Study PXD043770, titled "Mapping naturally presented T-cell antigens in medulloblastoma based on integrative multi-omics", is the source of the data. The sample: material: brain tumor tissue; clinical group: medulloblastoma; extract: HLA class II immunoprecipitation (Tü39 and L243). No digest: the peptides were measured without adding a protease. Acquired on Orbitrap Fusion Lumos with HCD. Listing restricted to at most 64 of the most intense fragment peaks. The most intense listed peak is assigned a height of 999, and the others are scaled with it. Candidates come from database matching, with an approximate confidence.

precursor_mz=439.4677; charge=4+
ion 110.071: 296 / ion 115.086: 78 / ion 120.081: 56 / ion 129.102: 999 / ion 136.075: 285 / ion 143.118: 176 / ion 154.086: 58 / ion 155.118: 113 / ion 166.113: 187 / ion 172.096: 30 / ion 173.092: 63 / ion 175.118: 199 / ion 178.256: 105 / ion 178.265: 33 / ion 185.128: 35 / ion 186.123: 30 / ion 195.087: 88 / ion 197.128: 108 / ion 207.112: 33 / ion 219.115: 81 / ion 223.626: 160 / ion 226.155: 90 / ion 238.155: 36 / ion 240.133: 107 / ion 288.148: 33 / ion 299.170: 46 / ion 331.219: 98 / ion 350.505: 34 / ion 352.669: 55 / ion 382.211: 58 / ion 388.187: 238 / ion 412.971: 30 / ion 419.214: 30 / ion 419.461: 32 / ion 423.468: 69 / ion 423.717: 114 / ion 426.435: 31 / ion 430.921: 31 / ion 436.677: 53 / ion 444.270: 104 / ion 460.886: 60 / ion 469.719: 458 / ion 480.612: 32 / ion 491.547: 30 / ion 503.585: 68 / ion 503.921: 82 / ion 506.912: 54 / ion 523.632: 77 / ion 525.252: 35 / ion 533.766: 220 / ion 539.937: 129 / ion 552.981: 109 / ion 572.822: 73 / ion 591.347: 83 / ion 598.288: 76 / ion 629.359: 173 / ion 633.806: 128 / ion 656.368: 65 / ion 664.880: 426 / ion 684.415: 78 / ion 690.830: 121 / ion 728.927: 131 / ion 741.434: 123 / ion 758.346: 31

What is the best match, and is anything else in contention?
M(ox)VKNAEKYAEEDRR
Estimated probability: 99%

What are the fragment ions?
469.719  y7²⁺
136.075  imm(Y)
388.187  y6²⁺
533.766  y8²⁺
175.118  y1
166.113  y2²⁺
223.626  y3²⁺
633.806  y10²⁺
690.830  y11²⁺
423.717  prec-CH4SO⁴⁺ isotope
331.219  y2
503.921  y12³⁺ isotope
219.115  a2
598.288  y9²⁺
423.468  prec-CH4SO⁴⁺
503.585  y12³⁺
460.886  y11³⁺
352.669  y5²⁺
525.252  y8-NH3²⁺
288.148  y4²⁺
758.346  y6-NH3

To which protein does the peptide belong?
Stress-70 protein, mitochondrial (HSPA9, P38646), residues 561 to 574.

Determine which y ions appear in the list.
y1, y2, y3, y4, y5, y6, y7, y8, y9, y10, y11 and y12.

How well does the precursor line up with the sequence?
0.0 ppm, based on a calculated m/z of 439.4677.

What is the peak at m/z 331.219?
The ion y2 accounts for m/z 331.219: the last 2 residues (RR), charge 1+.